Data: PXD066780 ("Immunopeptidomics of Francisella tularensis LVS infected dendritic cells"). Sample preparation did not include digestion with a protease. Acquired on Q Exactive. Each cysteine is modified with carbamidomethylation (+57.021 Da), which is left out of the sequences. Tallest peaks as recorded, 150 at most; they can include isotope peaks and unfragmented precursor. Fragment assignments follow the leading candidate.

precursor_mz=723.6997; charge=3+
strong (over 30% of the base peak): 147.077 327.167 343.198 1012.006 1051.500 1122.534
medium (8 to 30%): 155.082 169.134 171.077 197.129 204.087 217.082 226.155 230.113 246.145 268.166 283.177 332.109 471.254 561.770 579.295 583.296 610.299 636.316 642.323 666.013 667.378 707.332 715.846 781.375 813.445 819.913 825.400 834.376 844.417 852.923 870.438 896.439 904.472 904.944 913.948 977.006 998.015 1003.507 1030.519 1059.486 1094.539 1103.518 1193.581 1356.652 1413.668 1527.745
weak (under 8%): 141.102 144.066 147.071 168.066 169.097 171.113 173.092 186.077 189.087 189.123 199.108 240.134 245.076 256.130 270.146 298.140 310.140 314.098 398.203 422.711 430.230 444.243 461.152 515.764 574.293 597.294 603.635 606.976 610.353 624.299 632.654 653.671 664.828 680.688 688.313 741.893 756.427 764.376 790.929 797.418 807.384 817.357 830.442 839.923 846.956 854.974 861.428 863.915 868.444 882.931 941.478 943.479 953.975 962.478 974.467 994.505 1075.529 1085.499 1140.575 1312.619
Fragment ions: 147.077 y1, 246.145 y2, 343.198 y3, 430.230 y4, 756.427 y7, 813.445 y8, 790.929 y14²⁺, 854.974 y15²⁺, 977.006 y17²⁺, 217.082 b2, 332.109 b3, 461.152 b4, 688.313 b6, 844.417 b7, 422.711 b7²⁺, 943.479 b8, 1030.519 b9, 515.764 b9²⁺, 1193.581 b10, 597.294 b10²⁺, 1356.652 b11, 1413.668 b12, 707.332 b12²⁺, 819.913 b14²⁺, 870.438 b15²⁺, 913.948 b16²⁺, 962.478 b17²⁺, 1012.006 b18²⁺, 314.098 b3-H2O, 861.428 b15-H2O²⁺, 904.944 b16-H2O²⁺, 1003.507 b18-NH3²⁺, 189.087 a2, 155.082 GP internal, 169.134 PV-CO internal, 197.129 PV internal, 226.155 PK internal, 245.076 DE internal, 283.177 GPK internal, 610.353 PKTSPV internal
Candidate: TDDEKVRVSYYGPKTSPVQ
Confidence: 0.99
Modified residues: none; Formula: C95H149N25O33; Calculated monoisotopic mass: 2168.0750 Da; Precursor error: +1.1 ppm; Share of listed intensity explained: 46%; Cleavages seen: 16 of 18; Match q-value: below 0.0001; From protein: Protein-arginine deiminase type-4 (Padi4, Q9Z183); Residues: 87-105; Observed mass: 2168.077 Da